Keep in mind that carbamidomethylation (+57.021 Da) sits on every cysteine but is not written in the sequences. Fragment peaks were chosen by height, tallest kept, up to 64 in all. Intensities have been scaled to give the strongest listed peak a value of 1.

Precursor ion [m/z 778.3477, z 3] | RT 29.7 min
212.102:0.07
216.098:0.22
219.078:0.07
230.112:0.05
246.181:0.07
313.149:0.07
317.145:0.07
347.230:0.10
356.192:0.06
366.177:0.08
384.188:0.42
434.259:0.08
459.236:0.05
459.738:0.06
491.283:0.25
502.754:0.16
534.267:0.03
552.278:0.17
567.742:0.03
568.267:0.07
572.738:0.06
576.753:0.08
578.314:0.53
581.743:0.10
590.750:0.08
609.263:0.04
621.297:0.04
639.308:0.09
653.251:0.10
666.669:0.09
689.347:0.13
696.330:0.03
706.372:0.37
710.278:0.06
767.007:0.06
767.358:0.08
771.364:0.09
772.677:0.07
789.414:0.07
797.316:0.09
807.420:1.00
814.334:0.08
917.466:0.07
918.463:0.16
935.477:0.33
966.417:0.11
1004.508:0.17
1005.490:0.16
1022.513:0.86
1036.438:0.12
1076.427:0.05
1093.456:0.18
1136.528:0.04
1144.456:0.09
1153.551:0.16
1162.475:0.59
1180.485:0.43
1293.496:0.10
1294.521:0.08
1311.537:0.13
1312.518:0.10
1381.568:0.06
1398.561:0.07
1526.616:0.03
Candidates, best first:
1. APNTPASGAN[-17.0265]GDGSMSQTQSGSTVK (confidence 0.70)
Identified fragments:
246.181: y2+
347.230: y3+
434.259: y4+
491.283: y5+
578.314: y6+
706.372: y7+
807.420: y8+
935.477: y9+
1022.513: y10+
1153.551: y11+
384.188: b4+
552.278: b6+
639.308: b7+
696.330: b8+
1036.438: b12+
1093.456: b13+
1180.485: b14+
1311.537: b15+
1398.561: b16+
1526.616: b17+
689.347: y7-NH3+
789.414: y8-H2O+
917.466: y9-H2O+
918.463: y9-NH3+
459.236: y9-H2O++
1004.508: y10-H2O+
1005.490: y10-NH3+
502.754: y10-H2O++
1136.528: y11-NH3+
568.267: y11-H2O++
966.417: y21-H2O++
366.177: b4-H2O+
534.267: b6-H2O+
621.297: b7-H2O+
1076.427: b13-NH3+
1162.475: b14-H2O+
356.192: a4+
772.677: prec-NH3+++
212.102: internal PN
216.098: internal NT
219.078: internal SM
230.112: internal QT
313.149: internal PNT
317.145: internal SQT
459.738: y9-H2O++ 13C

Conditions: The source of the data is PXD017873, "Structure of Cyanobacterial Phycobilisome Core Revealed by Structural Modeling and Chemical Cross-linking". Sample: Synechocystis sp. PCC 6803 substr. GT-S. Digest: trypsin. The instrument used was Q Exactive HF.